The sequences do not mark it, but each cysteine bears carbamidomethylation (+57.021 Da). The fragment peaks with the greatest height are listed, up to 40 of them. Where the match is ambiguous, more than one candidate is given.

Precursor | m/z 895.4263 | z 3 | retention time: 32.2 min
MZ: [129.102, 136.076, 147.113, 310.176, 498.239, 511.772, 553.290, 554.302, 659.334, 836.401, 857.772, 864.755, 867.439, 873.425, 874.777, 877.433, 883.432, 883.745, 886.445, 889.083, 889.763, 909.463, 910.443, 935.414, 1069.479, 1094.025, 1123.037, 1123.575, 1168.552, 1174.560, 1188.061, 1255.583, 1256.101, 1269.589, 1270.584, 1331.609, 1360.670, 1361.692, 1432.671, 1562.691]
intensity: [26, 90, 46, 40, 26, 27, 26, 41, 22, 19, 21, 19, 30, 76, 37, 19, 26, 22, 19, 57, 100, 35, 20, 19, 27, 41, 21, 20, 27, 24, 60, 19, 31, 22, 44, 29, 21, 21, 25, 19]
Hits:
  [+42.0106]-ARVANPSGNLTETYVQDRGDGMYK 0.90
Modifications: acetylation on the N-terminus
Intensity explained: 54%
From protein: Filamin-A (FLNA, P21333)
Residues: 1295-1318
Protein's organism: Homo sapiens
Order not fixed by the main ion series: A1-N5, P6-N9, Q16-D20, G21-M22
Peak labels:
y1: 147.113
y2: 310.176
y4: 498.239
y9: 1069.479
y10: 1168.552
y11: 1331.609
y12: 1432.671
b5: 554.302
b9: 909.463
b10^2: 511.772
b11: 1123.575
b20^2: 1094.025
b22^2: 1188.061
b23^2: 1269.589
y1-H2O: 129.102
b11-H2O^2: 553.290
parent-NH3^3: 889.763
immonium Y: 136.076

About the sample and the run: Species: Homo sapiens. Proteins were digested with trypsin. Note that fragmentation was by HCD.